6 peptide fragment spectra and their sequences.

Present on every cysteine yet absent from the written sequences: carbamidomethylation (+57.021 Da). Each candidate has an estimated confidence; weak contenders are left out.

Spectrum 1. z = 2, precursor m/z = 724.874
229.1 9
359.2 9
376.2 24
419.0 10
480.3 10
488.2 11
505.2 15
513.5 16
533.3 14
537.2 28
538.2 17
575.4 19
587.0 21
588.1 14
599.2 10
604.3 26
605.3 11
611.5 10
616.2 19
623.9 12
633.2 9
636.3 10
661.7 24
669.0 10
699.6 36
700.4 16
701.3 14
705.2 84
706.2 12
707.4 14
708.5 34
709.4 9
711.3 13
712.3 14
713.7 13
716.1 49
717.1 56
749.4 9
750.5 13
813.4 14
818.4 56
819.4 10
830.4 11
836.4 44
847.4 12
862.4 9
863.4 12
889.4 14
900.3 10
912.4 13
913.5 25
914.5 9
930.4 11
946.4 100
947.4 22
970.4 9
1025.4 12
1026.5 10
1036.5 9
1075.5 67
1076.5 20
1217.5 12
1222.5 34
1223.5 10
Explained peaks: 480.3 is y4, 537.2 is y5, 636.3 is y6, 749.4 is y7, 862.4 is y8, 1076.5 is y10, 623.9 is y12(2+), 488.2 is b5, 813.4 is b8, 912.4 is b9, 716.1 is p-H2O(2+)
Assignment: SDIGDVILVGGM[+15.9949]TR, probability 90%
Theoretical neutral mass: 1447.7341 Da
Explained intensity: 14%
Measured neutral mass: 1447.733 Da

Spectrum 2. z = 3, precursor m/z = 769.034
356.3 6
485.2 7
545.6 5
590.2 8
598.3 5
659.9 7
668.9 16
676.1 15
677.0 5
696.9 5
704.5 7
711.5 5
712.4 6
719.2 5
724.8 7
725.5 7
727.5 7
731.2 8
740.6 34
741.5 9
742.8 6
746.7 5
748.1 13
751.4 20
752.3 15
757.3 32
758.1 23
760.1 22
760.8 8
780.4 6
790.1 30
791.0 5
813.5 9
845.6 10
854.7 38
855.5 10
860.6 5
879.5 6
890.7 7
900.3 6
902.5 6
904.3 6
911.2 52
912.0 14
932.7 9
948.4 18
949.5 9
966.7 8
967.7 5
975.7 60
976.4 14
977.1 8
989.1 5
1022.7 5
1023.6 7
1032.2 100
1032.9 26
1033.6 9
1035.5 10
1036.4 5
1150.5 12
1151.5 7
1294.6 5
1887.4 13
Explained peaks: 711.5 is y6, 545.6 is y10(2+), 676.1 is y12(2+), 740.6 is y13(2+), 790.1 is y14(2+), 854.7 is y15(2+), 911.2 is y16(2+), 975.7 is y17(2+), 1032.2 is y18(2+), 485.2 is b4, 598.3 is b5, 727.5 is b6, 890.7 is b16(2+), 1022.7 is b18(2+), 966.7 is y17-H2O(2+)
Assignment: NQLELEVENM[+15.9949]GAHLNAYTSR, probability 98%
Theoretical neutral mass: 2304.0805 Da
Explained intensity: 44%
Measured neutral mass: 2304.080 Da

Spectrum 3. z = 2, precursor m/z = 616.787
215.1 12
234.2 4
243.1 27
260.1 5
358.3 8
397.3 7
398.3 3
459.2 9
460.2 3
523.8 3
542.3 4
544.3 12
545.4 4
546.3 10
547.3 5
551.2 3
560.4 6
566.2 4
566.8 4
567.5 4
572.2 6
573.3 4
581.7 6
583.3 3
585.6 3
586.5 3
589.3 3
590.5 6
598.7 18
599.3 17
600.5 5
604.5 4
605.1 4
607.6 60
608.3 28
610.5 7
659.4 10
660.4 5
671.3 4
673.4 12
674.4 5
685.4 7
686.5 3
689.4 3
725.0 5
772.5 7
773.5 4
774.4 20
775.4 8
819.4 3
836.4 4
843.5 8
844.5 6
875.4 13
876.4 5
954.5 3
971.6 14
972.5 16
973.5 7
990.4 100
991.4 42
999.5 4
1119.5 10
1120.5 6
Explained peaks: 234.2 is y2, 397.3 is y3, 544.3 is y4, 673.4 is y5, 774.4 is y6, 875.4 is y7, 990.4 is y8, 1119.5 is y9, 243.1 is b2, 358.3 is b3, 459.2 is b4, 689.4 is b6, 836.4 is b7, 999.5 is b8, 972.5 is y8-H2O, 542.3 is b5-H2O, 671.3 is b6-H2O, 215.1 is a2, 607.6 is p-H2O(2+), 460.2 is b4 iso1, 545.4 is y4 iso1, 674.4 is y5 iso1, 775.4 is y6 iso1, 876.4 is y7 iso1, 991.4 is y8 iso1, 1120.5 is y9 iso1
Assignment: IEDTTEFYSK, probability 99%
Theoretical neutral mass: 1231.5608 Da
Explained intensity: 62%
Measured neutral mass: 1231.559 Da

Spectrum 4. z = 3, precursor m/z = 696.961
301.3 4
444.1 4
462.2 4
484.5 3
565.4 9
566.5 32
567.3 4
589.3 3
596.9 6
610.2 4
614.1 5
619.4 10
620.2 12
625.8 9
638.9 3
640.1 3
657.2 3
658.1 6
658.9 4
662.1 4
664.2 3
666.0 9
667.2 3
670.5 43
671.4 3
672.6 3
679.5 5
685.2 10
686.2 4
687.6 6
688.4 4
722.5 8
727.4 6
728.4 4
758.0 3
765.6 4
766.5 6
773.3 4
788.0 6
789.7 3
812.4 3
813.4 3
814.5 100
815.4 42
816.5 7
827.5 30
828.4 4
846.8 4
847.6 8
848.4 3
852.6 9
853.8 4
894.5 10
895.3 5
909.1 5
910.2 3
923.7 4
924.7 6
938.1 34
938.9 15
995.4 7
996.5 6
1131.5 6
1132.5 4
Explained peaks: 722.5 is y11(2+), 814.5 is y13(2+), 894.5 is y14(2+), 938.1 is y15(2+), 625.8 is y15(3+), 995.4 is y16(2+), 462.2 is b4
Assignment: VDSCPSCSHLMSGWYFR, probability 99%
Theoretical neutral mass: 2087.8652 Da
Explained intensity: 29%
Measured neutral mass: 2087.861 Da

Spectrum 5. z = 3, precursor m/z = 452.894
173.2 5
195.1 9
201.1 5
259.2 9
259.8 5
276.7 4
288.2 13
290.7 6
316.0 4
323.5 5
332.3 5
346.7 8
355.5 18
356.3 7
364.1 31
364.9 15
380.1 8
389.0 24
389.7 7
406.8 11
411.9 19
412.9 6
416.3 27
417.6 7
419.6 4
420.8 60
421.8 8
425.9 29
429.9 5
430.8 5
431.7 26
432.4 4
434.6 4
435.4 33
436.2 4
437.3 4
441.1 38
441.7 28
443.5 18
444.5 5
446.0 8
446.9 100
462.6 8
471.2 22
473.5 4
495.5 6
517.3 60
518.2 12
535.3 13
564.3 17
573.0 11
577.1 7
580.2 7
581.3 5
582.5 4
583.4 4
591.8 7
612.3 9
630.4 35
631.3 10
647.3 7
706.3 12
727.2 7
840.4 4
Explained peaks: 288.2 is y2, 416.3 is y3, 517.3 is y4, 259.2 is y4(2+), 630.4 is y5, 389.0 is y6(2+), 195.1 is b2, 580.2 is b5, 290.7 is b5(2+), 727.2 is b6, 364.1 is b6(2+), 840.4 is b7, 420.8 is b7(2+), 471.2 is b8(2+), 535.3 is b9(2+), 591.8 is b10(2+), 573.0 is y9-H2O(2+), 411.9 is b7-H2O(2+), 446.9 is p-H2O(3+), 518.2 is y4 iso1, 631.3 is y5 iso1
Assignment: GHQQEM[+15.9949]LTQIR, probability 99%
Theoretical neutral mass: 1355.6616 Da
Explained intensity: 53%
Measured neutral mass: 1355.660 Da

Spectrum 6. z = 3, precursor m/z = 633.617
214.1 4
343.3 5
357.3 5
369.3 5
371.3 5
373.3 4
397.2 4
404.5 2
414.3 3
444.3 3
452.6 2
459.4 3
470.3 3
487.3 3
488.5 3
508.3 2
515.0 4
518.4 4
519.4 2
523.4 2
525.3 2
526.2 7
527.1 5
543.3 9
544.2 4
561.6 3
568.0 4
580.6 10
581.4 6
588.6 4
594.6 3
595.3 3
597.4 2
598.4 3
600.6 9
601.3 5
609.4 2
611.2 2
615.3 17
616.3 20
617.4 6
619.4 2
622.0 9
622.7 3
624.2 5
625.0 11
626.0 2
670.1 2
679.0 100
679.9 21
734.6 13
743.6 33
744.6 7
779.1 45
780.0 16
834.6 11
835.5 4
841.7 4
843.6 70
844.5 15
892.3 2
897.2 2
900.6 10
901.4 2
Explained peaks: 523.4 is y10(2+), 580.6 is y11(2+), 679.0 is y13(2+), 743.6 is y14(2+), 779.1 is y15(2+), 843.6 is y16(2+), 900.6 is y17(2+), 600.6 is y17(3+), 214.1 is b2, 414.3 is b4, 543.3 is b5, 734.6 is y14-H2O(2+), 834.6 is y16-H2O(2+), 525.3 is b5-H2O, 544.2 is b5 iso1
Assignment: VNEAEPVDQGSDHSSEAK, probability 99%
Theoretical neutral mass: 1897.8290 Da
Explained intensity: 56%
Measured neutral mass: 1897.829 Da

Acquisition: The sample analysed here came from Magallana gigas. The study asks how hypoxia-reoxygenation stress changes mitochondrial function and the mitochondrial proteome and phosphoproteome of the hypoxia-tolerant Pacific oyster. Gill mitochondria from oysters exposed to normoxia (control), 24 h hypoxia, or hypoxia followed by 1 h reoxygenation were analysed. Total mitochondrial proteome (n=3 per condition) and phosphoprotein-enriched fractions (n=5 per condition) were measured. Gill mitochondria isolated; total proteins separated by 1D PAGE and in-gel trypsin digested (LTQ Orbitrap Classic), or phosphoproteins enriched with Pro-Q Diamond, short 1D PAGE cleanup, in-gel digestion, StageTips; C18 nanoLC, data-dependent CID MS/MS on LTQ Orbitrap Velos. Digestion: trypsin. Fragment m/z values are accurate only to about 0.5.